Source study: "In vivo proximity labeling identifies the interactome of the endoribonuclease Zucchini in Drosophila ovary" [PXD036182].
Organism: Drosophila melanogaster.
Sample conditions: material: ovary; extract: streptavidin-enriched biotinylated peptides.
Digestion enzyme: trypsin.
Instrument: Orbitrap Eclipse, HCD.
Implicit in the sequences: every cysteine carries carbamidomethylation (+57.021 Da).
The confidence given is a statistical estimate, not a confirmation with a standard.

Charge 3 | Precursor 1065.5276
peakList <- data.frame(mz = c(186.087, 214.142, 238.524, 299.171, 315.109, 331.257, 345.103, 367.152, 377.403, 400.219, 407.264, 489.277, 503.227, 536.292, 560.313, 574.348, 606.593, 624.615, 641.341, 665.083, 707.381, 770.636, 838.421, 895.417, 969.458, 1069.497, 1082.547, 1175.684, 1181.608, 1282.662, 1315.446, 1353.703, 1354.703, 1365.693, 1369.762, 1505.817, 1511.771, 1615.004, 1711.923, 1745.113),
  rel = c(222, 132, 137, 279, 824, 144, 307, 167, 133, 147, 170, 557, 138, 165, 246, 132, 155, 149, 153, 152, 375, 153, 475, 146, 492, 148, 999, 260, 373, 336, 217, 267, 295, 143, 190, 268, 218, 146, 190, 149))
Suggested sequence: LSQAYTNYQAGSTGQLSAATVIMMFAGSVAR
How sure: fairly high
Modifications: none
Formula: C138H220N38O45S2
Precursor mass error: +2.3 ppm
Intensity explained: 52%
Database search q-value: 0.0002
Protein match: Mannose-P-dolichol utilization defect 1 protein homolog (CG3792, Q9VMW8)
Location: 165-195
Species: Drosophila melanogaster
Precursor neutral mass: 3193.561 Da
Order not fixed by the main ion series: L1-A4, Y5-Q9, A10-L16, S17-A18, G27-R31
Peak identities:
489.277: y5
560.313: y6 +A
707.381: y7 +F
838.421: y8 +M
969.458: y9 +M
1082.547: y10 +I
1181.608: y11 +V
1282.662: y12 +T
1353.703: y13 +A
1511.771: y15 +SA
400.219: b4
1069.497: b9
186.087: int. GQ
299.171: int. GQL
1354.703: y13+i